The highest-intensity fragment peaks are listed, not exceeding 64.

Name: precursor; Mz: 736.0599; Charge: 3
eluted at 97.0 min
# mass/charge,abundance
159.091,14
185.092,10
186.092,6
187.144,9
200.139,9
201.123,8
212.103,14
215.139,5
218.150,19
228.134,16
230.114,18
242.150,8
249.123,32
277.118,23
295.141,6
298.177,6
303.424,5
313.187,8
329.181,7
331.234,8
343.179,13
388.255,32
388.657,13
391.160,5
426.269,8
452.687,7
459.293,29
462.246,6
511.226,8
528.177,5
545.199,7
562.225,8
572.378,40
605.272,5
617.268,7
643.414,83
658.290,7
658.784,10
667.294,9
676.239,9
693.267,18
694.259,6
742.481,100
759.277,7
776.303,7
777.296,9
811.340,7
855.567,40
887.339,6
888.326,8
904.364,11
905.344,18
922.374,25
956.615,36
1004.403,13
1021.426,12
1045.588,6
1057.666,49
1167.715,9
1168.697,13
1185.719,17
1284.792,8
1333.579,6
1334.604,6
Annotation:
m/z 218.150: y(2)+
m/z 331.234: y(3)+
m/z 388.255: y(4)+
m/z 459.293: y(5)+
m/z 572.378: y(6)+
m/z 643.414: y(7)+
m/z 742.481: y(8)+
m/z 855.567: y(9)+
m/z 956.615: y(10)+
m/z 1057.666: y(11)+
m/z 1185.719: y(12)+
m/z 1284.792: y(13)+
m/z 277.118: b(2)+
m/z 391.160: b(3)+
m/z 562.225: b(5)+
m/z 693.267: b(6)+
m/z 922.374: b(8)+
m/z 200.139: y(2)-H2O+
m/z 201.123: y(2)-NH3+
m/z 1167.715: y(12)-H2O+
m/z 1168.697: y(12)-NH3+
m/z 545.199: b(5)-NH3+
m/z 676.239: b(6)-NH3+
m/z 776.303: b(7)-H2O+
m/z 904.364: b(8)-H2O+
m/z 905.344: b(8)-NH3+
m/z 1333.579: b(12)-H2O+
m/z 249.123: a(2)+
m/z 187.144: int TL-CO
m/z 212.103: int TQ-H2O
m/z 215.139: int TL
m/z 228.134: int QV
m/z 230.114: int TQ
m/z 242.150: int LAG
m/z 313.187: int ALAG
m/z 329.181: int TQV
Candidate: FENGNMTQVQTTLVALAGLAK - 99%
Mods: none
Mass error: +5.2 ppm
Share of listed intensity explained: 77%
Backbone bonds with an ion: 16 of 20
Protein match: Calponin-3 (CNN3, Q15417)
Protein's organism: Homo sapiens
Measured neutral mass: 2205.158 Da
Peptide ends: one end was not made by the enzyme

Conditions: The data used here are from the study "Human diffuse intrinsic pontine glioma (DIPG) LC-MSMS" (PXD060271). Source species: Homo sapiens. Enzyme used for proteolysis: trypsin. The peptide ions were fragmented by HCD; the mass spectrometer was Q Exactive HF.